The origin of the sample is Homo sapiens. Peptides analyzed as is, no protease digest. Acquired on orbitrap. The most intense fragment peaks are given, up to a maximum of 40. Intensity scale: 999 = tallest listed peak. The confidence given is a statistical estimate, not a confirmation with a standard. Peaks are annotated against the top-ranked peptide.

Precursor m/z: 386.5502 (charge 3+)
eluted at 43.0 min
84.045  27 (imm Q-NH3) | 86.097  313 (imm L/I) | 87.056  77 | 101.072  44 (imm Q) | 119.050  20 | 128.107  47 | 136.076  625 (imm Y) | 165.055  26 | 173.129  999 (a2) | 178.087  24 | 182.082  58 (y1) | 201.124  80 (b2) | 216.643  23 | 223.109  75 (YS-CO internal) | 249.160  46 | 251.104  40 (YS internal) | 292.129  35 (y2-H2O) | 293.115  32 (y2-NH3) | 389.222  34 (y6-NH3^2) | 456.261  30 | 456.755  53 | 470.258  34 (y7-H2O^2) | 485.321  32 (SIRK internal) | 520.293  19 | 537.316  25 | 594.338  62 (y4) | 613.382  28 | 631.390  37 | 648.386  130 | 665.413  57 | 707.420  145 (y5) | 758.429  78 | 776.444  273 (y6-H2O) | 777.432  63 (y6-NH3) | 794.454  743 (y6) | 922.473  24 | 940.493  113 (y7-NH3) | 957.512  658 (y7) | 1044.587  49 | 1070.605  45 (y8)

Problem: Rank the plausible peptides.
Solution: SLYSIRKQY
ID confidence: 0.99
Close rivals: -

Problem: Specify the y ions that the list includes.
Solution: y1, y4, y5, y6, y7 and y8.

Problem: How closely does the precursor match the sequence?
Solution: Against the calculated m/z of 386.5486, the error is +4.1 ppm.

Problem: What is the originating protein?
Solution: Polyamine-transporting ATPase 13A3 (ATP13A3, Q9H7F0), residues 249 to 257.

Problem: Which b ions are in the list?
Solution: b2.